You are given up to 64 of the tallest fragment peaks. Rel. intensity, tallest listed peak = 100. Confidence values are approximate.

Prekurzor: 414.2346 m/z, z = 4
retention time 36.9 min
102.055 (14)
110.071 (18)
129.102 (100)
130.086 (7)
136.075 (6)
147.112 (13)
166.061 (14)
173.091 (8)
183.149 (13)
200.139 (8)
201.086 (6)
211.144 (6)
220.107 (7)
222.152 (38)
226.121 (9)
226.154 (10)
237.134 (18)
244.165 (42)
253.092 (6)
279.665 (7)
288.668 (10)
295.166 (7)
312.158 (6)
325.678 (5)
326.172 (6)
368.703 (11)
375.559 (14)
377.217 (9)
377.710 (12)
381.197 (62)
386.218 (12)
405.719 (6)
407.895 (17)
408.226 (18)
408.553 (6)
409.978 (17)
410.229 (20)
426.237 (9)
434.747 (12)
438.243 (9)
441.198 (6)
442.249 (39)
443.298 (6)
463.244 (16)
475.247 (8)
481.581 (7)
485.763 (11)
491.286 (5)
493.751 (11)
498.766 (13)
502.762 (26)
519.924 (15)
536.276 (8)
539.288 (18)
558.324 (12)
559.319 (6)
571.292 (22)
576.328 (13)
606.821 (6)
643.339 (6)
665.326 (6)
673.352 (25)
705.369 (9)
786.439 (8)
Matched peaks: {"imm E": 102.055, "y1-18": 129.102, "y1-17": 130.086, "y1": 147.112, "b2": 200.139, "y4^2": 222.152, "y2-18": 226.154, "y2": 244.165, "y5^2": 279.665, "y8^3": 295.166, "b3-17": 312.158, "int(PLD)": 326.172, "b7-18^2": 377.217, "b7-17^2": 377.710, "b7^2": 386.218, "parent-17^4": 409.978, "parent-17^4 isotope": 410.229, "b8-17^2": 426.237, "b8^2": 434.747, "int(PLDD)": 441.198, "y8^2": 442.249, "y4": 443.298, "y9^2": 485.763, "b9^2": 491.286, "b5-17": 539.288, "y5": 558.324, "y6": 673.352, "y7": 786.439}
Best hit: KAELNKSPLDDAKPK
Confidence in the match: near certain, 99%
Other possibilities: none
PTMs: none | Molecular formula: C72H124N20O24 | Theoretical neutral mass: 1652.9097 Da | Precursor mass error: -0.3 ppm

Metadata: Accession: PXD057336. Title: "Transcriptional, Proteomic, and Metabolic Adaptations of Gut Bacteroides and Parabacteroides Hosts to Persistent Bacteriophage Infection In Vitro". Enzymatic digestion was performed using trypsin. The spectra come from Orbitrap Exploris 480, and fragmentation was by HCD.